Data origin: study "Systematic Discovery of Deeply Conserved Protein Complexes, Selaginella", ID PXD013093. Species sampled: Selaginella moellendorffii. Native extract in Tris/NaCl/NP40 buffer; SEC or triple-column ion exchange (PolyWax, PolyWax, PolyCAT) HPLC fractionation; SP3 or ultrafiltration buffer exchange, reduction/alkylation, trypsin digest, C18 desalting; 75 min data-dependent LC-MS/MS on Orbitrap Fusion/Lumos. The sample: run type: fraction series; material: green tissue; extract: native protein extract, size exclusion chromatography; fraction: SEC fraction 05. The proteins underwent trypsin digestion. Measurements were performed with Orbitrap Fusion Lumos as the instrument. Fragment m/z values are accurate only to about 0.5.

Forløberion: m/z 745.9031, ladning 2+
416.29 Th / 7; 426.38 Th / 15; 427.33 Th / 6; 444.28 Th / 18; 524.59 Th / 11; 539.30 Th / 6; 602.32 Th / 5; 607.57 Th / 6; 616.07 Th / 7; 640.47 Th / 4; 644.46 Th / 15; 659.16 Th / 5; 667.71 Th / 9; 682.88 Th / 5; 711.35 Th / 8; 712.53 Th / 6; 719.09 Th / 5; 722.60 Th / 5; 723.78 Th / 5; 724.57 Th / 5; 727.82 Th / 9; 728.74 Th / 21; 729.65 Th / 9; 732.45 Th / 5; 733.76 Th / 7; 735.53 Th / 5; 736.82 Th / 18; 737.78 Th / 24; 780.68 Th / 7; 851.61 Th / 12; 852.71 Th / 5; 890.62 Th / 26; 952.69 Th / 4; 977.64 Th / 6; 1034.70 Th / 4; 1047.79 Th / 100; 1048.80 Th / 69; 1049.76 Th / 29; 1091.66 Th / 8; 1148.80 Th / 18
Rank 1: ATN[+0.9840]GVPVALQGQVVH (0.65)
Neutral mass: 1489.792 Da
Peak assignments:
416.29 Th / 7 (a5+); 426.38 Th / 15 (b5-H2O+ or y8++); 427.33 Th / 6 (unknown); 444.28 Th / 18 (b5+); 524.59 Th / 11 (y10++ or b6-NH3+); 539.30 Th / 6 (y5+); 602.32 Th / 5 (unknown); 607.57 Th / 6 (unknown); 616.07 Th / 7 (unknown); 640.47 Th / 4 (b7+); 644.46 Th / 15 (unknown); 659.16 Th / 5 (unknown); 667.71 Th / 9 (y6+); 682.88 Th / 5 (unknown); 711.35 Th / 8 (b8+); 712.53 Th / 6 (unknown); 719.09 Th / 5 (unknown); 722.60 Th / 5 (unknown); 723.78 Th / 5 (unknown); 724.57 Th / 5 (unknown); 727.82 Th / 9 (unknown); 728.74 Th / 21 (unknown); 729.65 Th / 9 (unknown); 732.45 Th / 5 (unknown); 733.76 Th / 7 (unknown); 735.53 Th / 5 (unknown); 736.82 Th / 18 (precursor-H2O++); 737.78 Th / 24 (unknown); 780.68 Th / 7 (y7+); 851.61 Th / 12 (y8+); 852.71 Th / 5 (y8+ M+1); 890.62 Th / 26 (unknown); 952.69 Th / 4 (b10+); 977.64 Th / 6 (unknown); 1034.70 Th / 4 (unknown); 1047.79 Th / 100 (y10+); 1048.80 Th / 69 (y10+ M+1); 1049.76 Th / 29 (unknown); 1091.66 Th / 8 (unknown); 1148.80 Th / 18 (unknown)